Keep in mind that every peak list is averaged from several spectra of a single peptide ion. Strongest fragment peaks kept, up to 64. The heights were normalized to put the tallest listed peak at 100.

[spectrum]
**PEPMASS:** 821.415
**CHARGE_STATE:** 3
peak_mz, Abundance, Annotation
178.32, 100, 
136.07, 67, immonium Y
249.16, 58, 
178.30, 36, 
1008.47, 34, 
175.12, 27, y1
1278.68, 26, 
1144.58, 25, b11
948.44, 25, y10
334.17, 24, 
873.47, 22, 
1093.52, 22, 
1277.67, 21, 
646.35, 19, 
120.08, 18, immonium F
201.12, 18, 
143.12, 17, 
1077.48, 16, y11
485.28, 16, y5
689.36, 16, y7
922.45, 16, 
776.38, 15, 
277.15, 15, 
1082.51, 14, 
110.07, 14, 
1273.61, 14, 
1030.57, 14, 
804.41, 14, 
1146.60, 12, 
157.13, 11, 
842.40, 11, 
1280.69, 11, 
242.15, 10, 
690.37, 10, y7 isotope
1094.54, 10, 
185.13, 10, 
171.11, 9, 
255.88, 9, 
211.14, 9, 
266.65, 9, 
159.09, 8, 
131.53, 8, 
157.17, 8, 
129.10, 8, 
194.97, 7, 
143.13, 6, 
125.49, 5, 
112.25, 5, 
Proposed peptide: GQQADYVIIVGLQEGSDGFPAAAR
Certainty: 90%
Formula: C108H168N30O36 | Theoretical neutral mass: 2461.2238 Da | Matched intensity: 24% | Backbone bonds with an ion: 6 of 23 | Protein's organism: Escherichia coli | Stretches of unproven order: G1-G11, L12-Q13, G15-D17, G18-F19, P20-A23

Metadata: The material is from Escherichia coli. Peptides were fragmented with HCD.